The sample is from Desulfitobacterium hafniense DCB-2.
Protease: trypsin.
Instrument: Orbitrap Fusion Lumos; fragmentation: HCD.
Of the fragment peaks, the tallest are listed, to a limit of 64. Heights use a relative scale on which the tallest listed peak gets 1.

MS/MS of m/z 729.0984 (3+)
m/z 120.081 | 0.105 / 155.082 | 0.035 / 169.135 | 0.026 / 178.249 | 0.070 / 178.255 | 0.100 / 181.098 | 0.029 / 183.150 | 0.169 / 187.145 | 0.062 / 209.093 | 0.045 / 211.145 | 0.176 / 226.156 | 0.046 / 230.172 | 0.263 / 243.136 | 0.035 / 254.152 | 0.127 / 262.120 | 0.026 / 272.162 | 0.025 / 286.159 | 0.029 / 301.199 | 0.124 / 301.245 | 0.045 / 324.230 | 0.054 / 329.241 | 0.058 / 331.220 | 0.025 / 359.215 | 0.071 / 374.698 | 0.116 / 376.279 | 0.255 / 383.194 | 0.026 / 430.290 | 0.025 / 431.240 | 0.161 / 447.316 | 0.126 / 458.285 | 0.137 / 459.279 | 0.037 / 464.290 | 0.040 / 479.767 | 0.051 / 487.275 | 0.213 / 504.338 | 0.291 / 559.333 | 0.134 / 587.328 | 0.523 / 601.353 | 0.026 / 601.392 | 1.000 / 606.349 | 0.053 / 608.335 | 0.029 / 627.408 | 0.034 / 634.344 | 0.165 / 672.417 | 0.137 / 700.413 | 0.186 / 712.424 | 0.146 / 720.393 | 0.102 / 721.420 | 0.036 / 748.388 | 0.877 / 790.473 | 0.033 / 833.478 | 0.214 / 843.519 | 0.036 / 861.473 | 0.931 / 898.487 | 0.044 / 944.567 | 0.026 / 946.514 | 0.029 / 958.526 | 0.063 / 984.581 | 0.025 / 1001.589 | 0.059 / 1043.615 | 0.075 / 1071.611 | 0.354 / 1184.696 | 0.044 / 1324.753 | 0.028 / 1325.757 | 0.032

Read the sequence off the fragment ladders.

Taking the precursor at m/z 729.0984 with its charge of 3+, we get a neutral mass of 2184.273 Da.

Beginning at water plus a proton (19.018), read the y ions from the C-terminus:
y1 376.279: +357.261 = K(+229.16)
y2 447.316: +71.037 = A
y3 504.338: +57.022 = G
y4 601.392: +97.054 = P
y6 843.519: +242.127 = possibly E + L/I (order not shown)
y7 944.567: +101.048 = T
y8 1001.589: +57.022 = G
Remaining mass between the last y ion and MH+: 1183.69 = a gap of unknown composition

The b ladder begins at 1.007 (a proton) and is read from the N-terminus:
b1 359.215: +358.208 = E with the terminal +229.16
b2 487.275: +128.060 = Q
b3 634.344: +147.069 = F
b4 748.388: +114.044 = N
b5 861.473: +113.085 = L/I
b6 958.526: +97.053 = P
b7 1071.611: +113.085 = L/I
b8 1184.696: +113.085 = L/I

Reading, N- to C-terminus: (tmt)-EQFNLPLLGT(242.127 Da)PGAK(tmt) (unresolved stretches are given as masses). Leu and Ile weigh the same, so both are written L.

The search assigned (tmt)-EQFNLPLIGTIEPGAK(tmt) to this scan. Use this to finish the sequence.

The gap of 242.127 is IE, calculated 242.127.
Total: 2184.256 Da calculated, 2184.273 Da from the precursor.

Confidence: 99%
Assigned peaks:
ion	m/z
imm. F	120.081
int(PG)	155.082
int(LP-CO)	183.150
int(LP)	211.145
cleaved tag	230.172
int(IE)	243.136
int(IGT-H2O)	254.152
int(FN)	262.120
int(IGT)	272.162
y4^2+	301.199
int(LPL)	324.230
a1	331.220
b1	359.215
y1	376.279
y2-NH3	430.290
y2	447.316
a2	459.279
b2	487.275
y3	504.338
y4	601.392
a3	606.349
b3	634.344
y5-H2O	712.424
a4	720.393
b4	748.388
a5	833.478
y6	843.519
b5	861.473
y7	944.567
b6	958.526
y8	1001.589
a7	1043.615
b7	1071.611
b8	1184.696
b10-H2O	1324.753
b10-H2O M+1	1325.757